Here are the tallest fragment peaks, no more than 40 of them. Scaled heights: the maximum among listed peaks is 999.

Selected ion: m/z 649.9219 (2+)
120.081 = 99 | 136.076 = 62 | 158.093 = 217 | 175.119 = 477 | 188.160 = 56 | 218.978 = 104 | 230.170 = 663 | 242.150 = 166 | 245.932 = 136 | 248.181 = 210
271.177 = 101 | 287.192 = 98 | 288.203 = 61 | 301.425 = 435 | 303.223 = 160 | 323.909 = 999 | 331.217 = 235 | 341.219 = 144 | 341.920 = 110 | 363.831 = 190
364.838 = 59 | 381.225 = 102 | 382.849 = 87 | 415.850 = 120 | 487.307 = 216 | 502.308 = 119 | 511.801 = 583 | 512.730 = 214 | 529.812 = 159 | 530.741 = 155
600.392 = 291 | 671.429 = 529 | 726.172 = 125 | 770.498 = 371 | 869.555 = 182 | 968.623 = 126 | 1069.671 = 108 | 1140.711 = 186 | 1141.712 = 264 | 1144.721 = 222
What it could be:
#1 (+229.16)-TVGLAVLQLR - 0.99
PTMs: a TMT 6/10/11-plex tag on the N-terminus
Theoretical neutral mass: 1297.8285 Da
Intensity explained: 44%
Observed mass: 1297.829 Da
Residues the ladder does not order: L7-Q8
Assignments: 175.119 [y1] | 288.203 [y2] | 869.555 [y8] | 968.623 [y9] | 331.217 [b1] | 487.307 [b3] | 600.392 [b4] | 671.429 [b5] | 770.498 [b6] | 158.093 [y1-NH3] | 271.177 [y2-NH3] | 303.223 [a1] | 242.150 [int GLA] | 341.219 [int VLQ] | 230.170 [cleaved tag]

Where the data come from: The sample was taken from Mus musculus. The proteins underwent trypsin digestion. MS instrument: Q Exactive HF | fragmentation: HCD.